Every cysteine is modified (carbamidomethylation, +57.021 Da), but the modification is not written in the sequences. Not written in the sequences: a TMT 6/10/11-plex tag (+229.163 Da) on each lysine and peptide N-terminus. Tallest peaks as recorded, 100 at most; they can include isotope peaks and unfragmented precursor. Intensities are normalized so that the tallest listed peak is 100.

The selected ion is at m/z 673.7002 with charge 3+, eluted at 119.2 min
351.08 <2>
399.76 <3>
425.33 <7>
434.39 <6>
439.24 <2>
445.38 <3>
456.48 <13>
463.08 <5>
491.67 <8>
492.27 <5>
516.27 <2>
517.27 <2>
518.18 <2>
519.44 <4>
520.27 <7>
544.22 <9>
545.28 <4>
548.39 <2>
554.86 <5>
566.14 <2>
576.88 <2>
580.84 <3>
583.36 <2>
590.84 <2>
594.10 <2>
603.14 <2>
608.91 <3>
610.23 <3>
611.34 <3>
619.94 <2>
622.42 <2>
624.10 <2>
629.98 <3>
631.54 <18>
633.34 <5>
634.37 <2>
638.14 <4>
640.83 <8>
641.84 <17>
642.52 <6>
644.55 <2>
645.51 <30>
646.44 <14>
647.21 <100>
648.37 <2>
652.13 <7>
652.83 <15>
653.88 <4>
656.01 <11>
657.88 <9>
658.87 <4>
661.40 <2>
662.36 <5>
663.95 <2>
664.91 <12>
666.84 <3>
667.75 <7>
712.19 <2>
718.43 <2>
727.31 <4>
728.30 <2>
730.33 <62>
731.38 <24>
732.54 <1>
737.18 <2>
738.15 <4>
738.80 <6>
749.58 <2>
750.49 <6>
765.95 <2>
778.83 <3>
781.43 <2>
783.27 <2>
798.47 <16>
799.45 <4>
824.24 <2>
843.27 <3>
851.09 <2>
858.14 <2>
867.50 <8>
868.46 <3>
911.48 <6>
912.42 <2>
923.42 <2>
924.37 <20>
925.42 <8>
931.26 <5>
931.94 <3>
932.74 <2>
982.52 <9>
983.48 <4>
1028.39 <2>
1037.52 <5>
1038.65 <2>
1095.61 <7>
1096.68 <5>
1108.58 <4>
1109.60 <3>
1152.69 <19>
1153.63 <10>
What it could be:
#1 TNVS(-h2o)GGAIALGHPLGGSGSR	more likely than not, 75%
Neutral mass: 2018.079 Da
Ion assignments: b8 2+ 456.48, y6 520.27, b3 544.22, b3 iso1 545.28, y7 633.34, y7 iso1 634.37, b12 2+ 645.51, y14 2+ 647.21, b6 727.31, b6 iso1 728.30, y8 730.33, y8 iso1 731.38, b7 798.47, b7 iso1 799.45, y9 867.50, y9 iso1 868.46, b8 911.48, b8 iso1 912.42, y10 924.37, y10 iso1 925.42, b9 982.52, b9 iso1 983.48, y11 1037.52, y11 iso1 1038.65, b10 1095.61, b10 iso1 1096.68, y12 1108.58, y12 iso1 1109.60, b11 1152.69, b11 iso1 1153.63

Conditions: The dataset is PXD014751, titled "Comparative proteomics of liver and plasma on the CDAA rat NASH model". Source organism: Rattus norvegicus. Experimental condition: strain: Han Wistar (RjHan:WI); time: 12 weeks on diet; diet: CDAA and CSAA animals mixed in one TMT plex. Protease used: trypsin. Fragment spectra were generated by CID and measured on Orbitrap Fusion Lumos. Fragments were measured at unit resolution, so match them within 0.5 m/z.